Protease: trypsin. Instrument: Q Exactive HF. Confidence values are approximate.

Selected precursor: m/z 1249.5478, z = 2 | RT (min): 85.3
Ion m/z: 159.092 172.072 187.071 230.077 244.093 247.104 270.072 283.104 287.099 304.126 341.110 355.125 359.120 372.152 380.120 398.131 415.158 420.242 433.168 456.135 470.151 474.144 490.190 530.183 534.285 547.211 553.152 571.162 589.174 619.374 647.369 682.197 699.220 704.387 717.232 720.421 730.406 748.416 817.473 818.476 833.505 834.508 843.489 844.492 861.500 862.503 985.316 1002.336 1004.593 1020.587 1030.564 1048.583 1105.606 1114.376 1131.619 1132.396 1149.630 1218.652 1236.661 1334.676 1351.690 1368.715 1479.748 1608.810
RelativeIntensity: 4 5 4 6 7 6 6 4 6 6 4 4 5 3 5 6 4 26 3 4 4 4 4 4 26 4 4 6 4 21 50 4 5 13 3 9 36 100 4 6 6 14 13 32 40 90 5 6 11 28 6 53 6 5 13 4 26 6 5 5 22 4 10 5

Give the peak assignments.
159.092 -> imm W, 172.072 -> internal GN, 187.071 -> internal GE, 230.077 -> y2-NH3, 244.093 -> internal DQ, 247.104 -> y2, 287.099 -> y3-NH3, 304.126 -> y3, 359.120 -> internal QDD, 372.152 -> internal DQQ, 415.158 -> y4-H2O, 420.242 -> b1, 433.168 -> y4, 474.144 -> internal QDDD, 490.190 -> y5, 530.183 -> y6-NH3, 534.285 -> b2, 547.211 -> y6, 619.374 -> a3, 647.369 -> b3, 720.421 -> a4, 730.406 -> b4-H2O, 748.416 -> b4, 833.505 -> a5, 843.489 -> b5-H2O, 861.500 -> b5, 1002.336 -> y10-H2O

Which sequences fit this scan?
[TMTpro]-DNLTLWTSDQQDDDGGEGNN
Match probability: 99%

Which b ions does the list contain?
b1, b2, b3, b4 and b5.

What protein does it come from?
14-3-3 protein gamma (Ywhag, P61983), residues 228 to 247.

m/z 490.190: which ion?
The ion at m/z 490.190 is y5, corresponding to the last 5 residues (GEGNN), charge 1+.

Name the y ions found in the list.
y2, y3, y4, y5 and y6.